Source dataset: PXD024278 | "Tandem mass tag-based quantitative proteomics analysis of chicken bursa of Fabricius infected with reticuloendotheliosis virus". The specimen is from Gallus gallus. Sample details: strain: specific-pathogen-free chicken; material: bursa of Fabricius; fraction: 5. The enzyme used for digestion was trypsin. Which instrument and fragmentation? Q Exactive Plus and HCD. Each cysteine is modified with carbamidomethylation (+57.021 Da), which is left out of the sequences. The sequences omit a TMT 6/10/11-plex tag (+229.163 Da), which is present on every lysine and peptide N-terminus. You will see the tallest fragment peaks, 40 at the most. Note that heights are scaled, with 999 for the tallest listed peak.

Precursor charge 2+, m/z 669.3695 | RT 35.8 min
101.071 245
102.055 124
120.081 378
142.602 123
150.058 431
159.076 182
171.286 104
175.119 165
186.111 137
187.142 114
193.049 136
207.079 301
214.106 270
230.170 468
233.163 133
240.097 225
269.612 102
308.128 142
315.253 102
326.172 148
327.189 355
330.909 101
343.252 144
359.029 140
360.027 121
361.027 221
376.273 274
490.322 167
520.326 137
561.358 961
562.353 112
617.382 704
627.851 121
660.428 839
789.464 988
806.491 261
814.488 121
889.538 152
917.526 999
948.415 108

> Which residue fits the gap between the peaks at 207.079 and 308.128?
Measured gap 101.049 versus residue mass 101.048: a match to threonine (T).

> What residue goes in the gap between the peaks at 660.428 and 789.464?
The gap is 129.036, which matches glutamate (E), residue mass 129.043.

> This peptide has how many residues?
Length: 10 residues.

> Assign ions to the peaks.
150.058 is y1, 207.079 is y2, 308.128 is y3, 343.252 is b1, 490.322 is b2, 561.358 is b3, 660.428 is b4, 789.464 is b5, 917.526 is b6, 889.538 is a6, 159.076 is internal-TG, 101.071 is imm. Q, 102.055 is imm. E, 120.081 is imm. F, 230.170 is whole tag

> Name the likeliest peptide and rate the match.
LFAVEQITGM - high, 99%

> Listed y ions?
y1, y2 and y3.